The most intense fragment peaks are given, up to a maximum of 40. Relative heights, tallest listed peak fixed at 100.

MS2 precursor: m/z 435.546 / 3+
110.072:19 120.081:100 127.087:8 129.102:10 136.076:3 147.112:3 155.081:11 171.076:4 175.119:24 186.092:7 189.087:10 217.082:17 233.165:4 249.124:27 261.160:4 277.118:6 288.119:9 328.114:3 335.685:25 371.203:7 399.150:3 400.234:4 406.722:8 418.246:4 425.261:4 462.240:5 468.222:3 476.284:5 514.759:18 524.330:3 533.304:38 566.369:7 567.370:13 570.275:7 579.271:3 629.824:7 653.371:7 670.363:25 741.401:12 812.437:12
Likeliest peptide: FESEAAHGTVTR [0.99]
Modified residues: none
Elemental formula: C55H85N17O20
Intensity explained: 76%
Backbone bonds with an ion: 7 of 11
Neutral mass: 1303.616 Da
Peptide ends: one end was not made by the enzyme
Order not fixed by the main ion series: F1-E2, S3-E4, T9-T11
Assignments: 120.081: imm F, 533.304: y5+, 249.124: a2+, 670.363: y6+, 335.685: y6++, 175.119: y1+, 110.072: imm H, 514.759: y10++, 217.082: internal ES, 741.401: y7+, 812.437: y8+, 189.087: internal ES-CO, 288.119: internal SEA, 406.722: y8++, 570.275: y11-H2O++, 371.203: y7++, 277.118: b2+, 462.240: y9-H2O++, 476.284: y4+

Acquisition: In terms of species, the sample is from Saccharomyces cerevisiae. The sample: material: affinity-purified protein complexes from cell lysate; medium: YPD rich medium; time: grown to OD600 1.0; extract: anti-FLAG or IgG bead affinity purification, on-bead trypsin digest. enzyme=trypsin. The peptide ions were fragmented by HCD; the mass spectrometer was Q Exactive HF.